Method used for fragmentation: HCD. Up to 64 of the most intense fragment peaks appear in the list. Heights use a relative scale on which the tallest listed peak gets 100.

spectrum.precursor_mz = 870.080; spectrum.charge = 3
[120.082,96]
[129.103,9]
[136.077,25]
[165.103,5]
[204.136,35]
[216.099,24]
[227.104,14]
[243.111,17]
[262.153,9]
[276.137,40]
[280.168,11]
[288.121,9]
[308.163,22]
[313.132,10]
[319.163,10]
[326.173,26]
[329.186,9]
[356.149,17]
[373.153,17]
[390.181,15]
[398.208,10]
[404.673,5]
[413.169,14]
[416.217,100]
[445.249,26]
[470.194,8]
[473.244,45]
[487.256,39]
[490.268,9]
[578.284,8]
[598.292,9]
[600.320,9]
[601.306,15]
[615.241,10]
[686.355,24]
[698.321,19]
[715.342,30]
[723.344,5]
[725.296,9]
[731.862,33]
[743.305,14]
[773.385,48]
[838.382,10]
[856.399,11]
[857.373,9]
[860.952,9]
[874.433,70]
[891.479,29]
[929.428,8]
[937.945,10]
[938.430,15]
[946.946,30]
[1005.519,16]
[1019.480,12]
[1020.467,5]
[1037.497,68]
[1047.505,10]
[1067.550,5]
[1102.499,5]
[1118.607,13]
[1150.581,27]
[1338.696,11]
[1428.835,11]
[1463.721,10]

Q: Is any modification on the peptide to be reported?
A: None.

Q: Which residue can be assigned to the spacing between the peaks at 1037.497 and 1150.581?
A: The step is 113.084; leucine or isoleucine (L/I) has residue mass 113.084 and matches it.

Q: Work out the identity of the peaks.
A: 120.082 = Imm-F | 129.103 = y1-H2O | 136.077 = Imm-Y | 204.136 = y2 | 227.104 = internal PE | 243.111 = internal QN | 276.137 = internal FQ | 308.163 = y6(2+) | 319.163 = y3 | 326.173 = b3-NH3 | 356.149 = internal PEE | 373.153 = internal EGW | 390.181 = internal FQN | 398.208 = y4-H2O | 413.169 = internal PEEG | 416.217 = y4 | 470.194 = internal NPEE | 473.244 = b4-NH3 | 487.256 = y5 | 490.268 = b4 | 598.292 = y6-NH3 | 600.320 = b5-H2O | 601.306 = b5-NH3 | 686.355 = y7 | 715.342 = b6-NH3 | 773.385 = y8 | 874.433 = y9 | 1019.480 = y10-H2O | 1020.467 = y10-NH3 | 1037.497 = y10 | 1150.581 = y11

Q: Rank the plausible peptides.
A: QTLFQNPEEGWQLYTSAQAPDGK
Chance of being right: 0.90

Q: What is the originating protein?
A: Noelin-2 (OLFM2, O95897), residues 21 to 43.

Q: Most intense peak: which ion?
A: Assignment for m/z 416.217: y4, i.e. the last 4 residues (PDGK), charge 1+.

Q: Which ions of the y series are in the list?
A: y2, y3, y4, y5, y6, y7, y8, y9, y10 and y11.

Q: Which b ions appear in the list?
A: b4.